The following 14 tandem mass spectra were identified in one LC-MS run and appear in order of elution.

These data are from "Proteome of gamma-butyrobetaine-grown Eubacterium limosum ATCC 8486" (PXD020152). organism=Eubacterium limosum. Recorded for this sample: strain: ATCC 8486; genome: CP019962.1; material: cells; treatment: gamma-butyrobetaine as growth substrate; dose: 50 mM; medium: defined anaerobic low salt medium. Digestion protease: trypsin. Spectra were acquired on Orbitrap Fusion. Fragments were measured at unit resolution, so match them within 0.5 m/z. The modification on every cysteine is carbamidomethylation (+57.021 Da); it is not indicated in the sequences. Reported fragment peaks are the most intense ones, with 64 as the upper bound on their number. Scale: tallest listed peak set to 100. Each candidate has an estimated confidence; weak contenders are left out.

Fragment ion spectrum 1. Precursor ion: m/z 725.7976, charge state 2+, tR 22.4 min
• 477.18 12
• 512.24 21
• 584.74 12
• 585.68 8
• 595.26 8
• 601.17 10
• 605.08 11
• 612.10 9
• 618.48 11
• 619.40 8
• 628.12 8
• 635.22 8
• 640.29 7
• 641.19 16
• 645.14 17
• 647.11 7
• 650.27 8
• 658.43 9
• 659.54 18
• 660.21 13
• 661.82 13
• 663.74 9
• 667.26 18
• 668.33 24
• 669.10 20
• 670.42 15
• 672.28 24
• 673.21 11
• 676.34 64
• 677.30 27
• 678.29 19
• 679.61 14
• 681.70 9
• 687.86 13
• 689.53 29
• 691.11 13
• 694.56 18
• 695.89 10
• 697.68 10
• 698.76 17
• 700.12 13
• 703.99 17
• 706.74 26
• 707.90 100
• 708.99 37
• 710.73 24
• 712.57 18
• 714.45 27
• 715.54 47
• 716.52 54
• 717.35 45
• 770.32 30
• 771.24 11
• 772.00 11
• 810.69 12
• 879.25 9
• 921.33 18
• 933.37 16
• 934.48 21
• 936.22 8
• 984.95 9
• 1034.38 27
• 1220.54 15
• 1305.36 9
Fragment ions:
m/z 512.24: y4
m/z 641.19: y5
m/z 770.32: y6
m/z 933.37: y7
m/z 1034.38: y8
m/z 1220.54: y10
m/z 921.33: b8-H2O
m/z 716.52: precursor-H2O 2+
m/z 771.24: y6 isotope
ID: ETGETYEESYDK
Confidence: 99%
Elemental formula: C61H87N13O28 | Intensity explained: 17% | Bonds covered: 6 of 11 | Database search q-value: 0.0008

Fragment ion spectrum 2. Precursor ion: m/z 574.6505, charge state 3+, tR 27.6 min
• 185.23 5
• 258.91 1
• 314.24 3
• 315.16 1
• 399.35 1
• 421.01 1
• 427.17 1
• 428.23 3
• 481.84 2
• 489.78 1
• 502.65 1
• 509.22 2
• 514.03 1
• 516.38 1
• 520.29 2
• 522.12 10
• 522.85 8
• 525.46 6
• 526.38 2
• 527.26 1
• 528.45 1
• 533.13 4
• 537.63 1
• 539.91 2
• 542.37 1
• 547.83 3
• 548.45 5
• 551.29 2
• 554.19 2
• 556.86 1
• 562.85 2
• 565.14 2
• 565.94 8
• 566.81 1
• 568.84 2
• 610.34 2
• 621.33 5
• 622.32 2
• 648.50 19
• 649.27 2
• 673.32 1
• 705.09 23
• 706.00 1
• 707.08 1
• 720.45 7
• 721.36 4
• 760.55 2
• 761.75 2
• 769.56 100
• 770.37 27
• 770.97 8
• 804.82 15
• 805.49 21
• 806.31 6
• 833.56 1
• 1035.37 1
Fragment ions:
m/z 481.84: y9 2+
m/z 525.46: y10 2+
m/z 648.50: y12 2+
m/z 705.09: y13 2+
m/z 769.56: y14 2+
m/z 804.82: y15 2+
m/z 185.23: b2
m/z 314.24: b3
m/z 610.34: b11 2+
m/z 428.23: y4-H2O
m/z 565.94: y11-H2O 2+
ID: IAEIFVSTDKDGTVVK
Confidence: 90%
Elemental formula: C77H128N18O26 | Intensity explained: 54% | Bonds covered: 7 of 15 | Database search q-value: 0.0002

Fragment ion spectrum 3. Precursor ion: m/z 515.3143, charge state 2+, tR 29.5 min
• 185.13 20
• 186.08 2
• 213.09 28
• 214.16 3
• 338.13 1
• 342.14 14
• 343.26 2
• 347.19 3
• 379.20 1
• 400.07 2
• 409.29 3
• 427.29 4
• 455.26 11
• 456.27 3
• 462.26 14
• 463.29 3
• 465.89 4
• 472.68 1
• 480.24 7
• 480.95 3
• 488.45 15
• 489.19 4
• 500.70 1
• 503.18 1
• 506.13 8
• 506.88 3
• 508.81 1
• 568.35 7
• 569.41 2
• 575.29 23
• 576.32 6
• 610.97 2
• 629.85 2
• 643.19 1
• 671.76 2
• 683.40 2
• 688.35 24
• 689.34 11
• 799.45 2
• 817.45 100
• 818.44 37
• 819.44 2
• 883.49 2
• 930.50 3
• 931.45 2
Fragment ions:
m/z 347.19: y3
m/z 462.26: y4
m/z 575.29: y5
m/z 688.35: y6
m/z 817.45: y7
m/z 409.29: y7 2+
m/z 930.50: y8
m/z 465.89: y8 2+
m/z 213.09: b2
m/z 342.14: b3
m/z 455.26: b4
m/z 568.35: b5
m/z 683.40: b6
m/z 883.49: b8
m/z 799.45: y7-H2O
m/z 185.13: a2
m/z 427.29: a4
m/z 506.13: precursor-H2O 2+
m/z 456.27: b4 isotope
m/z 463.29: y4 isotope
m/z 569.41: b5 isotope
m/z 576.32: y5 isotope
m/z 689.34: y6 isotope
m/z 818.44: y7 isotope
m/z 931.45: y8 isotope
ID: VLEIIDTVK
Confidence: 99%
Elemental formula: C47H84N10O15 | Intensity explained: 86% | Bonds covered: 7 of 8 | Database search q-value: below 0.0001 | Organism: Eubacterium limosum

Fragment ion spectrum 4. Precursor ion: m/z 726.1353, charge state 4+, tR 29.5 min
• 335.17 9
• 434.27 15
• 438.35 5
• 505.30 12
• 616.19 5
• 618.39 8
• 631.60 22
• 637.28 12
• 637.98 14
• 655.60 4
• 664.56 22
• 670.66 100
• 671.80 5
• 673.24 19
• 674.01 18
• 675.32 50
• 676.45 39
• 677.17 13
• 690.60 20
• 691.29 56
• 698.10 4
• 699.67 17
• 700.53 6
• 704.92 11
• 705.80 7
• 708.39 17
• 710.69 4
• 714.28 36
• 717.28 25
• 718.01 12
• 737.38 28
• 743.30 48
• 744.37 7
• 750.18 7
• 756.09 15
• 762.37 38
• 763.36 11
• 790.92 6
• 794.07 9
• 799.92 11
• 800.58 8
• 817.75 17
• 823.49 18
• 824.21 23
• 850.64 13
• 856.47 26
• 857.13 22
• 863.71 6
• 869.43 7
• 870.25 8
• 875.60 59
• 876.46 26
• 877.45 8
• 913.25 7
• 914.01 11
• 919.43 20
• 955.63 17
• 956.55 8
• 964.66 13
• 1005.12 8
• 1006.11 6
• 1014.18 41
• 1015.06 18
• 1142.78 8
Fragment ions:
m/z 335.17: y3
m/z 434.27: y4
m/z 505.30: y5
m/z 618.39: y6
m/z 675.32: y7
m/z 762.37: y8
m/z 875.60: y9
m/z 438.35: y9 2+
m/z 616.19: b5
m/z 756.09: b13 2+
m/z 863.71: b16 2+
m/z 914.01: b17 2+
m/z 964.66: b18 2+
m/z 1014.18: b19 2+
m/z 714.28: b20 3+
m/z 743.30: b21 3+
m/z 1142.78: b22 2+
m/z 955.63: b18-H2O 2+
m/z 1005.12: b19-H2O 2+
m/z 763.36: y8 isotope
m/z 876.46: y9 isotope
ID: YKPVQHIAQQSETGSATTVISGLAVGMK
Confidence: 99%
Elemental formula: C126H209N35O41S | Intensity explained: 38% | Bonds covered: 12 of 27 | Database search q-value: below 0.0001

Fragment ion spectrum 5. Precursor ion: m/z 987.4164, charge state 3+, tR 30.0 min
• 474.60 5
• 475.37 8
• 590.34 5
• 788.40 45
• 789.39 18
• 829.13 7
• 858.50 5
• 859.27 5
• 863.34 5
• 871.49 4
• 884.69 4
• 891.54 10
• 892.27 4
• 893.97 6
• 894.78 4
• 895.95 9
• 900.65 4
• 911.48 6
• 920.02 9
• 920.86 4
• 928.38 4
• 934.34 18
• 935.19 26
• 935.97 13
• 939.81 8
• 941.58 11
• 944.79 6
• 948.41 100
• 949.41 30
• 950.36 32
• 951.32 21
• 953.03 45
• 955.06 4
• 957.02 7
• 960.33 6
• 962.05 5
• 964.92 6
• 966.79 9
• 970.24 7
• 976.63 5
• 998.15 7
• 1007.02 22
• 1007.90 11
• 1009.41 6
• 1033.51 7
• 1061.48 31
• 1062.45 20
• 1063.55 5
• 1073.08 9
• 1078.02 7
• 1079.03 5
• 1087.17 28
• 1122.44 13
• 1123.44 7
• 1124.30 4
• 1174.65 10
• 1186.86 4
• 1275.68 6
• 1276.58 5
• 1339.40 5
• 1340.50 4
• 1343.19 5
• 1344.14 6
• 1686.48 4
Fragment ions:
m/z 590.34: y5
m/z 788.40: y7
m/z 948.41: y8
m/z 1061.48: y9
m/z 1174.65: y10
m/z 1275.68: y11
m/z 891.54: y15 2+
m/z 920.02: y16 2+
m/z 863.34: b7
m/z 1122.44: b9
m/z 1339.40: b11
m/z 893.97: b15 2+
m/z 950.36: b16 2+
m/z 1007.02: b17 2+
m/z 1087.17: b18 2+
m/z 1343.19: b23 2+
m/z 941.58: b16-H2O 2+
m/z 1078.02: b18-H2O 2+
m/z 789.39: y7 isotope
m/z 949.41: y8 isotope
m/z 1062.45: y9 isotope
m/z 1123.44: b9 isotope
m/z 1276.58: y11 isotope
m/z 1340.50: b11 isotope
ID: IDKDACCCVGCGECTLICPTGAWTR
Confidence: 90%
Elemental formula: C118H190N36O41S6 | Intensity explained: 57% | Bonds covered: 11 of 24 | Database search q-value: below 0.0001 | Organism: Eubacterium limosum

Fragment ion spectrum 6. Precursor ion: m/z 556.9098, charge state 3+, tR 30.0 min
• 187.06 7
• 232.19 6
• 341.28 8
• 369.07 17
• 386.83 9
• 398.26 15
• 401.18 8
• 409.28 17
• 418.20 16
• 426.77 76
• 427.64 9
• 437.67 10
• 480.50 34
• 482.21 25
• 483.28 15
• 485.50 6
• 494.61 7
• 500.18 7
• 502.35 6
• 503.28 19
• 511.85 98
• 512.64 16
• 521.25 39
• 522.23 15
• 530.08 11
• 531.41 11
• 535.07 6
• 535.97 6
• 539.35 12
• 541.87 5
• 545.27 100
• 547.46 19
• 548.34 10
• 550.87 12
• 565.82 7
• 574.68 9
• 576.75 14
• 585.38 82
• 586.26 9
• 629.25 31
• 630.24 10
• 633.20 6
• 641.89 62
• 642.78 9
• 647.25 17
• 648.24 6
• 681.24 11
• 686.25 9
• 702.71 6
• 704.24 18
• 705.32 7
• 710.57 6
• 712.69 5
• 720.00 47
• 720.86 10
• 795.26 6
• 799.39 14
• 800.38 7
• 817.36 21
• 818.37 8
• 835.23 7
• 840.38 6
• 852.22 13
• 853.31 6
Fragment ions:
m/z 232.19: y2
m/z 521.25: y4
m/z 681.24: y5
m/z 341.28: y5 2+
m/z 795.26: y6
m/z 398.26: y6 2+
m/z 852.22: y7
m/z 426.77: y7 2+
m/z 511.85: y9 2+
m/z 585.38: y10 2+
m/z 641.89: y11 2+
m/z 500.18: b5
m/z 647.25: b6
m/z 704.24: b7
m/z 817.36: b8
m/z 409.28: b8 2+
m/z 437.67: b9 2+
m/z 494.61: b10 2+
m/z 574.68: b11 2+
m/z 835.23: y7-NH3
m/z 369.07: b4-H2O
m/z 482.21: b5-H2O
m/z 629.25: b6-H2O
m/z 686.25: b7-H2O
m/z 799.39: b8-H2O
m/z 565.82: b11-H2O 2+
m/z 550.87: precursor-H2O 3+
m/z 522.23: y4 isotope
m/z 630.24: b6-H2O isotope
m/z 648.24: b6 isotope
m/z 705.32: b7 isotope
m/z 800.38: b8-H2O isotope
m/z 818.37: b8 isotope
m/z 853.31: y7 isotope
ID: EAGELFGLGNCCEGR
Confidence: 99%
Elemental formula: C67H105N21O25S2 | Intensity explained: 61% | Bonds covered: 9 of 14 | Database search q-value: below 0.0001 | Organism: Eubacterium limosum

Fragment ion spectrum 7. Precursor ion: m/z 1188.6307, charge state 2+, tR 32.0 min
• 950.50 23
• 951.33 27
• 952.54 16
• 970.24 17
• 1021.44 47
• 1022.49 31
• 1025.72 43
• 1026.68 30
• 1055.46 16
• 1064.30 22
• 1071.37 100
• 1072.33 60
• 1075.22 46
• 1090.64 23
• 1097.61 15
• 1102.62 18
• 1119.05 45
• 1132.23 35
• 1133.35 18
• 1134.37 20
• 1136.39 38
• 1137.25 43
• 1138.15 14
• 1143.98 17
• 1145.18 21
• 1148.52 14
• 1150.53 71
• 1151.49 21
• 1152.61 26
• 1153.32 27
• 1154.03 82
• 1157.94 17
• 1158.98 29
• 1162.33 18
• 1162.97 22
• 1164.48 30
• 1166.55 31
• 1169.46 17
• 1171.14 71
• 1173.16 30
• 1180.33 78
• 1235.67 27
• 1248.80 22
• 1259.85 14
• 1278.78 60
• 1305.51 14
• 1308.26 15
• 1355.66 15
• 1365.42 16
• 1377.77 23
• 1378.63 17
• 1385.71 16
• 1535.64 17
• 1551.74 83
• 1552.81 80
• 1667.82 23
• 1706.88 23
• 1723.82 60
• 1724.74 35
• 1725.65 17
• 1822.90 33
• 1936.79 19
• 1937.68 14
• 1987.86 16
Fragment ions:
m/z 950.50: y8
m/z 1021.44: y9
m/z 1150.53: y10
m/z 1278.78: y11
m/z 1377.77: y12
m/z 1551.74: y14
m/z 1723.82: y16
m/z 1822.90: y17
m/z 1936.79: y18
m/z 1025.72: y19 2+
m/z 1075.22: y20 2+
m/z 1355.66: b13
m/z 1987.86: b19
m/z 1022.49: y9 isotope
m/z 1151.49: y10 isotope
m/z 1378.63: y12 isotope
m/z 1552.81: y14 isotope
m/z 1724.74: y16 isotope
m/z 1937.68: y18 isotope
ID: NLVLNVGDSSVKEAYNNAVTIR
Confidence: 99%
Elemental formula: C102H170N30O35 | Intensity explained: 36% | Bonds covered: 12 of 21 | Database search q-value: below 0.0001

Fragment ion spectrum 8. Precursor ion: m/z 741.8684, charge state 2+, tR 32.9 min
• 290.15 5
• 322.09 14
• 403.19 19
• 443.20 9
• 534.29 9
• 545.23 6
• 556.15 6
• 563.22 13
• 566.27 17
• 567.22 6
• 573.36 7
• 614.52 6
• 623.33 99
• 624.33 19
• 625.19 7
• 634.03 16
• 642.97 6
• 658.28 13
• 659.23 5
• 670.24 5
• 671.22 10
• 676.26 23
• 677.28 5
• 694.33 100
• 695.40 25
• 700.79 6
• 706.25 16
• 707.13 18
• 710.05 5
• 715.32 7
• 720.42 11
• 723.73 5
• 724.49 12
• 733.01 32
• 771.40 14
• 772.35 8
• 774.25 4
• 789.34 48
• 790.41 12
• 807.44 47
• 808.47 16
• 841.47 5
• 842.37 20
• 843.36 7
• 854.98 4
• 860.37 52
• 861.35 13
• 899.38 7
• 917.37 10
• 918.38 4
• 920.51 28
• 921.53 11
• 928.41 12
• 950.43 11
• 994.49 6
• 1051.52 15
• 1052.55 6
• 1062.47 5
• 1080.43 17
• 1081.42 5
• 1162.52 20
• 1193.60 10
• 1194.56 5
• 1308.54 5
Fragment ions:
m/z 290.15: y2
m/z 403.19: y3
m/z 566.27: y4
m/z 623.33: y5
m/z 694.33: y6
m/z 807.44: y7
m/z 920.51: y8
m/z 1051.52: y9
m/z 634.03: y11 2+
m/z 563.22: b5
m/z 676.26: b6
m/z 789.34: b7
m/z 860.37: b8
m/z 917.37: b9
m/z 1080.43: b10
m/z 1193.60: b11
m/z 1308.54: b12
m/z 1162.52: y10-NH3
m/z 545.23: b5-H2O
m/z 658.28: b6-H2O
m/z 771.40: b7-H2O
m/z 842.37: b8-H2O
m/z 899.38: b9-H2O
m/z 1062.47: b10-H2O
m/z 733.01: precursor-H2O 2+
m/z 567.22: y4 isotope
m/z 624.33: y5 isotope
m/z 695.40: y6 isotope
m/z 808.47: y7 isotope
m/z 861.35: b8 isotope
m/z 918.38: b9 isotope
m/z 921.53: y8 isotope
m/z 1081.42: b10 isotope
m/z 1194.56: b11 isotope
ID: TDSQMLIAGYLDR
Confidence: 99%
Elemental formula: C63H103N17O22S | Intensity explained: 75% | Bonds covered: 10 of 12 | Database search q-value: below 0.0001

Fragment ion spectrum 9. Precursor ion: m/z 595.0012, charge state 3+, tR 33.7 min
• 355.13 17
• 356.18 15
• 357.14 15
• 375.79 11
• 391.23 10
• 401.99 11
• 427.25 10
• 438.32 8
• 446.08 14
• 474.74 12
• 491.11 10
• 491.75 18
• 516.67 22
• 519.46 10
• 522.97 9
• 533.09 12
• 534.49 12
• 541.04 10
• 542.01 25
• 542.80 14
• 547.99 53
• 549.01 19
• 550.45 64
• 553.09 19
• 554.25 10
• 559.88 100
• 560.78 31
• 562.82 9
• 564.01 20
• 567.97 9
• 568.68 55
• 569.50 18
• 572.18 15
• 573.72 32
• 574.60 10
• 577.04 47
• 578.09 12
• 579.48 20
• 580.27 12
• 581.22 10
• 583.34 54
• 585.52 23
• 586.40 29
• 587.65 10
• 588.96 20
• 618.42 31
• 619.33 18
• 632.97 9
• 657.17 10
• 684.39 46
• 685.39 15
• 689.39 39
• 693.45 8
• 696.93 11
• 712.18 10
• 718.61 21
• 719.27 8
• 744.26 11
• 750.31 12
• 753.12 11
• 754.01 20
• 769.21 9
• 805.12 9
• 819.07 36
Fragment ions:
m/z 391.23: y3
m/z 519.46: y4
m/z 618.42: y5
m/z 689.39: y6
m/z 550.45: y10 2+
m/z 769.21: y14 2+
m/z 684.39: b6
m/z 547.99: b10 2+
m/z 583.34: b11 2+
m/z 632.97: b12 2+
m/z 696.93: b13 2+
m/z 819.07: b15 2+
m/z 685.39: b6 isotope
ID: MDKPIVPAELAVQIMK
Confidence: 99%
Elemental formula: C80H139N19O22S2 | Intensity explained: 30% | Bonds covered: 7 of 15 | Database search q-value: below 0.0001 | Organism: Eubacterium limosum

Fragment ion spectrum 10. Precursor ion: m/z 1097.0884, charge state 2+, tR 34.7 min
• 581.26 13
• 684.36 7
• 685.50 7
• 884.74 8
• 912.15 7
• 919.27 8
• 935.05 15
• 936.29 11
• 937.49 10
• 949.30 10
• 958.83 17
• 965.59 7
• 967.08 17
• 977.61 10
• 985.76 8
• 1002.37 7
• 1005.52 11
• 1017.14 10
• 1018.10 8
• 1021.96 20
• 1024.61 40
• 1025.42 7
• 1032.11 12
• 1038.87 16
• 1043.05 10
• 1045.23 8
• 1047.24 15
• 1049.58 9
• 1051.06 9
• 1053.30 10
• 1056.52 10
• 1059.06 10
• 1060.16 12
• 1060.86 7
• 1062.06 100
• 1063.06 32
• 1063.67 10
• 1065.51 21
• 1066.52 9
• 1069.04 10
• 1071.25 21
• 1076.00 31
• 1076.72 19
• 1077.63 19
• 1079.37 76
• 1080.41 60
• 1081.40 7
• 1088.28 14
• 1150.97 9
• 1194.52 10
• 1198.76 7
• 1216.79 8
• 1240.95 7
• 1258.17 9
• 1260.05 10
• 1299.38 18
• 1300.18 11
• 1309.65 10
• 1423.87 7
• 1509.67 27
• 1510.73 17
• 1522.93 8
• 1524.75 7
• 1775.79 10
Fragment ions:
m/z 581.26: y5
m/z 1024.61: y10
m/z 1194.52: y12
m/z 1309.65: y13
m/z 1509.67: y15
m/z 684.36: b7
m/z 1775.79: b18
m/z 919.27: y9-H2O
m/z 1088.28: precursor-H2O 2+
m/z 1025.42: y10 isotope
m/z 1510.73: y15 isotope
ID: IIASEGISLDVASGGELYTAVK
Confidence: 90%
Elemental formula: C97H161N23O34 | Intensity explained: 16% | Bonds covered: 6 of 21 | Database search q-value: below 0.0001 | Organism: Eubacterium limosum

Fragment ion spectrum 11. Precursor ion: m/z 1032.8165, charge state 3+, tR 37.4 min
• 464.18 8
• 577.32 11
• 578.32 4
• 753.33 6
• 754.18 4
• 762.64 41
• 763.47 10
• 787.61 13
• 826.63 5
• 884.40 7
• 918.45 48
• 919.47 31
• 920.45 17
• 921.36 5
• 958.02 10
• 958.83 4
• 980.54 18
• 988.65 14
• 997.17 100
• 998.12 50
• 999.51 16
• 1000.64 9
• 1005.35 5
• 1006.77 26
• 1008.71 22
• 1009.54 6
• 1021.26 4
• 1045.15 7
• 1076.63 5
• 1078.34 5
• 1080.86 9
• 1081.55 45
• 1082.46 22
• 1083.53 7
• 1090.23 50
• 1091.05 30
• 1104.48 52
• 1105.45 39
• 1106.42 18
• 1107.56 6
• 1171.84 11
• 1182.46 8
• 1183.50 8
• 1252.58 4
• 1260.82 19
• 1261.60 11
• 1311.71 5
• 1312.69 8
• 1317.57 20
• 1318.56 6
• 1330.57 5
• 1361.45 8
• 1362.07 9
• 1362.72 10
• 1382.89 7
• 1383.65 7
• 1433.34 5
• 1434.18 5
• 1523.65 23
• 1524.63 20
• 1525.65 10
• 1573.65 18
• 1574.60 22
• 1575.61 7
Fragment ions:
m/z 464.18: y4
m/z 577.32: y5
m/z 918.45: y8
m/z 1081.55: y9
m/z 1182.46: y10
m/z 1311.71: y11
m/z 1523.65: y13
m/z 762.64: y13 2+
m/z 997.17: y17 2+
m/z 1104.48: b10
m/z 1330.57: b12
m/z 1573.65: b14
m/z 787.61: b14 2+
m/z 958.02: b17 2+
m/z 1008.71: b18 2+
m/z 1090.23: b19 2+
m/z 1260.82: b22 2+
m/z 1317.57: b23 2+
m/z 1433.34: b25 2+
m/z 753.33: y13-H2O 2+
m/z 1183.50: b11-H2O
m/z 999.51: b18-H2O 2+
m/z 578.32: y5 isotope
m/z 919.47: y8 isotope
m/z 1082.46: y9 isotope
m/z 1105.45: b10 isotope
m/z 1524.63: y13 isotope
m/z 1574.60: b14 isotope
ID: GMFNVAHYIAPEDQPDETYPMILMTGR
Confidence: 99%
Elemental formula: C137H206N34O42S3 | Intensity explained: 64% | Bonds covered: 10 of 26 | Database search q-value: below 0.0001

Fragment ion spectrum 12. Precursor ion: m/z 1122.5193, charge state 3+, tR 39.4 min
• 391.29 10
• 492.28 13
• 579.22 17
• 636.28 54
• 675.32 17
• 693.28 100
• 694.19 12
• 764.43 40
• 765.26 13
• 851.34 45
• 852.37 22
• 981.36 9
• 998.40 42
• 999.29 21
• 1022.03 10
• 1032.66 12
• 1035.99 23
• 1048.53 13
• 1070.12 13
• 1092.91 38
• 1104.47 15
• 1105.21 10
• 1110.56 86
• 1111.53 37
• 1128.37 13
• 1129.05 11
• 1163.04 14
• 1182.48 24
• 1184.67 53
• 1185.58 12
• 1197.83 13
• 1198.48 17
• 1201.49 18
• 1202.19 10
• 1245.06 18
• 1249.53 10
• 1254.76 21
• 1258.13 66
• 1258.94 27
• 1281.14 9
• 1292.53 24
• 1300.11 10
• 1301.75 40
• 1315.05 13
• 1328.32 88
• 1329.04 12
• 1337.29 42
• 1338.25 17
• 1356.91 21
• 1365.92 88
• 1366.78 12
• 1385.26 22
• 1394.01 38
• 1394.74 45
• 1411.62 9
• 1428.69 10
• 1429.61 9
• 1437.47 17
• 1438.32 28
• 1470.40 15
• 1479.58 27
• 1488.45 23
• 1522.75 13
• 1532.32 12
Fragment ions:
m/z 391.29: y3
m/z 492.28: y4
m/z 579.22: y5
m/z 636.28: y6
m/z 693.28: y7
m/z 764.43: y8
m/z 851.34: y9
m/z 998.40: y10
m/z 1111.53: y11
m/z 1182.48: y12
m/z 1438.32: y26 2+
m/z 1035.99: b17 2+
m/z 1092.91: b18 2+
m/z 1184.67: b20 2+
m/z 1258.13: b21 2+
m/z 1301.75: b22 2+
m/z 1337.29: b23 2+
m/z 1365.92: b24 2+
m/z 1394.01: b25 2+
m/z 1488.45: b27 2+
m/z 675.32: y7-H2O
m/z 981.36: y10-NH3
m/z 1300.11: y24-H2O 2+
m/z 1292.53: b22-H2O 2+
m/z 1328.32: b23-H2O 2+
m/z 1385.26: b25-H2O 2+
m/z 1428.69: b26-H2O 2+
m/z 1522.75: b28-H2O 2+
m/z 694.19: y7 isotope
m/z 765.26: y8 isotope
m/z 852.37: y9 isotope
m/z 999.29: y10 isotope
ID: EYVVEELCDEAFDKDIDIALFSAGGSTSER
Confidence: 90%
Elemental formula: C145H221N35O55S | Intensity explained: 66% | Bonds covered: 12 of 29 | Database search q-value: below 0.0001 | Organism: Eubacterium limosum

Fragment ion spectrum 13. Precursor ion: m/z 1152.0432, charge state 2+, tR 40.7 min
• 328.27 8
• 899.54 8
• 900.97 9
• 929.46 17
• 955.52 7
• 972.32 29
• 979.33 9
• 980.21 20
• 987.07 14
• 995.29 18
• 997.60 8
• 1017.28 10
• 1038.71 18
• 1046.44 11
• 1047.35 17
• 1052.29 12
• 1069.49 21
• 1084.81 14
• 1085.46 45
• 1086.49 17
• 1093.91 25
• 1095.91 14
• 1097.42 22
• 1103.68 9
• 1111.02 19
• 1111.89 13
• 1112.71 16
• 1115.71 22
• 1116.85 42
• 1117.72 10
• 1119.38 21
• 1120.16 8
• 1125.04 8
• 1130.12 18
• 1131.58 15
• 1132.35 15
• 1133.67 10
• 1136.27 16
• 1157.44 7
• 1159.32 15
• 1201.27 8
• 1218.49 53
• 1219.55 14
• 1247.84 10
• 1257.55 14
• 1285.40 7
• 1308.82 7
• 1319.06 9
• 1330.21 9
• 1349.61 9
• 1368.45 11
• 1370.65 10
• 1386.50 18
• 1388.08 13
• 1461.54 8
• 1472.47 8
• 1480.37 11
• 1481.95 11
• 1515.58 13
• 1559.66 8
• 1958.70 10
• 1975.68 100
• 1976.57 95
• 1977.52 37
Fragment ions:
m/z 1046.44: y9
m/z 1218.49: y11
m/z 972.32: b8
m/z 1085.46: b9
m/z 1257.55: b11
m/z 1386.50: b12
m/z 1515.58: b13
m/z 1975.68: b17
m/z 1368.45: b12-H2O
m/z 1958.70: b17-NH3
m/z 1086.49: b9 isotope
m/z 1219.55: y11 isotope
m/z 1976.57: b17 isotope
ID: EILADDWEIATEENCSVPIV
Confidence: 90%
Elemental formula: C100H155N23O37S | Intensity explained: 38% | Bonds covered: 6 of 19 | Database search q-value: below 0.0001

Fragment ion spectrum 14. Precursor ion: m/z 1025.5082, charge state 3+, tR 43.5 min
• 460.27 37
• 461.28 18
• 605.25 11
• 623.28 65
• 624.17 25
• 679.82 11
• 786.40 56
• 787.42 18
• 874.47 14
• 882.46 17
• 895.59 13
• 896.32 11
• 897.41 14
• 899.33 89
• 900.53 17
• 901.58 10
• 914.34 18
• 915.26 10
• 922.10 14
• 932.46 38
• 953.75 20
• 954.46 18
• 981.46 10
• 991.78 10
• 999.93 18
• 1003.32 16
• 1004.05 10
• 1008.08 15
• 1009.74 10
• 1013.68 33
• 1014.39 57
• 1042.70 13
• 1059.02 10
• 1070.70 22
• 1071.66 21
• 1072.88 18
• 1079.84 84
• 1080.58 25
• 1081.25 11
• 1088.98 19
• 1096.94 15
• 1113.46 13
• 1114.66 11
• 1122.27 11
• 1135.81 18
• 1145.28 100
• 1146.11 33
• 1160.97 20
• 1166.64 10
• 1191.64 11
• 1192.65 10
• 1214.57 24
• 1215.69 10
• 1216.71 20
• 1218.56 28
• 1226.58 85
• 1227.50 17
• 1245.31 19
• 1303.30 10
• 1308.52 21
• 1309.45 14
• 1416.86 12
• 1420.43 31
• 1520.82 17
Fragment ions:
m/z 460.27: y4
m/z 623.28: y5
m/z 786.40: y6
m/z 899.33: y7
m/z 1113.46: y9
m/z 1214.57: y10
m/z 932.46: b9
m/z 874.47: b16 2+
m/z 981.46: b18 2+
m/z 1145.28: b21 2+
m/z 1226.58: b22 2+
m/z 605.25: y5-H2O
m/z 882.46: y7-NH3
m/z 914.34: b9-H2O
m/z 679.82: b13-H2O 2+
m/z 922.10: b17-H2O 2+
m/z 1079.84: b20-H2O 2+
m/z 624.17: y5 isotope
m/z 787.42: y6 isotope
m/z 900.53: y7 isotope
m/z 915.26: b9-H2O isotope
m/z 1114.66: y9 isotope
ID: VMDELGSTVSLEDLEELTTLIYYPSEK
Confidence: 90%
Elemental formula: C136H216N28O50S | Intensity explained: 51% | Bonds covered: 8 of 26 | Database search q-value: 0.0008 | Organism: Eubacterium limosum